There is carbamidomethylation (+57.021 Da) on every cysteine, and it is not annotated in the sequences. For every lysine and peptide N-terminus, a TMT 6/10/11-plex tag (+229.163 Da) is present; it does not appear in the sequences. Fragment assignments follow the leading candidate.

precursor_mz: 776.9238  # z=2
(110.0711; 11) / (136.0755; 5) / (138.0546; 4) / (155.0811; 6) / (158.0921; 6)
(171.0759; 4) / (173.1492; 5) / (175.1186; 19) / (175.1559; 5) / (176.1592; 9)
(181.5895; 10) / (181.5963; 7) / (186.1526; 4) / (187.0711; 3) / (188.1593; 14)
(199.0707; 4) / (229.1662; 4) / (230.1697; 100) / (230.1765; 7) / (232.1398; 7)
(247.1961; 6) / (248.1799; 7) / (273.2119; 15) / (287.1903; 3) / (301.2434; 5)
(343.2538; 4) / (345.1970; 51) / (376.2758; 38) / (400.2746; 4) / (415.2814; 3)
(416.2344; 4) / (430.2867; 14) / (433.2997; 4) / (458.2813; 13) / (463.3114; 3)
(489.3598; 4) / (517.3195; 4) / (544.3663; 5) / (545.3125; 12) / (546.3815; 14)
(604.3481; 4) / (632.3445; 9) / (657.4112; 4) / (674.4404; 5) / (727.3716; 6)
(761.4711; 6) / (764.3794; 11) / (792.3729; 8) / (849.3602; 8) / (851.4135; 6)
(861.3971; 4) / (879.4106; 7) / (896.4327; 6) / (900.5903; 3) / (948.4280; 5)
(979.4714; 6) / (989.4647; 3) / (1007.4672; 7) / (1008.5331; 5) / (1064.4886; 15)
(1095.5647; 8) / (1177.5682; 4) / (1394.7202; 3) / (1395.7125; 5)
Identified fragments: {"376.28": "y1 +K", "489.36": "y2 +I", "546.38": "y3 +G", "674.44": "y4 +Q", "761.47": "y5 +S", "1008.53": "y7 +SC", "1095.56": "y8 +S", "345.20": "b1 +D", "458.28": "b2 +I", "545.31": "b3 +S", "632.34": "b4 +S", "792.37": "b5 +C", "879.41": "b6 +S", "1007.47": "b7 +Q", "1064.49": "b8 +G", "1177.57": "b9 +I", "657.41": "y4-NH3", "861.40": "b6-H2O", "989.46": "b7-H2O", "430.29": "a2", "517.32": "a3", "604.35": "a4", "764.38": "a5", "851.41": "a6", "979.47": "a7", "230.17": "intact tag"}
Sequences that fit:
1) DISSCSQGIK	0.99
Monoisotopic mass: 1551.8332 Da | Intensity explained: 61% | Backbone bonds with an ion: 9 of 9 | Order not shown by the fragments: none

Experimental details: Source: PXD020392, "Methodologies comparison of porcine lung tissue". Sample source (organism): Sus scrofa domesticus. Conditions of this sample: material: lung tissue; tmt mix: control and hydrogen sulfide inhalation lung samples; fraction: fraction 4. Digestion enzyme: trypsin. Spectra were acquired by HCD fragmentation; the instrument was Orbitrap Fusion Lumos.